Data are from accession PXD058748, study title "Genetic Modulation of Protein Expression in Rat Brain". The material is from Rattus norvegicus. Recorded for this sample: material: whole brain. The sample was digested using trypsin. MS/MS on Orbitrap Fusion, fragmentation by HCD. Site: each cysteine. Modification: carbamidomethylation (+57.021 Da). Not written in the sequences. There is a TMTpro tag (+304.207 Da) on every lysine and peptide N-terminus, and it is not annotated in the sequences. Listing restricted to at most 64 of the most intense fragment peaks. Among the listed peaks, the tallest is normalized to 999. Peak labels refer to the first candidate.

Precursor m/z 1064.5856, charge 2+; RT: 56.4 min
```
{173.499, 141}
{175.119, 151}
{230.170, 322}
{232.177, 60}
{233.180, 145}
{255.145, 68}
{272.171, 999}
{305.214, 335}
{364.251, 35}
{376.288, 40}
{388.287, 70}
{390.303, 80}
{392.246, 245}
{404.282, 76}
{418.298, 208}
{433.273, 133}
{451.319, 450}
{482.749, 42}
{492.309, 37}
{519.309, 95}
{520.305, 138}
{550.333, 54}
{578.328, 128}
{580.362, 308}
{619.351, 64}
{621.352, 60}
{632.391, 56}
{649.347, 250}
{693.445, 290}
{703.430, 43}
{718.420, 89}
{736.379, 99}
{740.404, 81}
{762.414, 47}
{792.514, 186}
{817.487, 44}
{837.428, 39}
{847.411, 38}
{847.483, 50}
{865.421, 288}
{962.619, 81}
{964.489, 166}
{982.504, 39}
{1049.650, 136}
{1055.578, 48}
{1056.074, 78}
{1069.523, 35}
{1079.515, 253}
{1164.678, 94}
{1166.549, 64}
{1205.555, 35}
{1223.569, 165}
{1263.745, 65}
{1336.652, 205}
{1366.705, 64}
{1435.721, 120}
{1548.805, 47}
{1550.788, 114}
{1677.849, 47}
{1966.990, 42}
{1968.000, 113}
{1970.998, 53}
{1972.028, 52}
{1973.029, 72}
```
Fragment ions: 451.319 y1 +K, 580.362 y2 +E, 693.445 y3 +I, 792.514 y4 +V, 962.619 y6 +GI, 1049.650 y7 +S, 1164.678 y8 +D, 1263.745 y9 +V, 392.246 b1 +S, 520.305 b2 +Q, 649.347 b3 +E, 736.379 b4 +S, 865.421 b5 +E, 964.489 b6 +V, 1079.515 b7 +D, 1166.549 b8 +S, 1223.569 b9 +G, 1336.652 b10 +I, 1435.721 b11 +V, 1548.805 b12 +I, 1677.849 b13 +E, 847.411 b5-18, 1205.555 b9-18, 364.251 a1, 492.309 a2, 621.352 a3, 837.428 a5, 1055.578 prec-18^2+, 1056.074 prec-17^2+, 305.214 tag ion
Assignment: SQESEVDSGIVIEK
Certainty: near certain, 99%
Other possibilities: none
Modifications: only the fixed ones | Calculated mass: 2127.1556 Da | Mass error: +0.5 ppm | Intensity explained: 53% | Bonds covered: 13 of 13 | Protein: Two pore calcium channel protein 1 (Tpcn1, Q9WTN5) | Species: Rattus norvegicus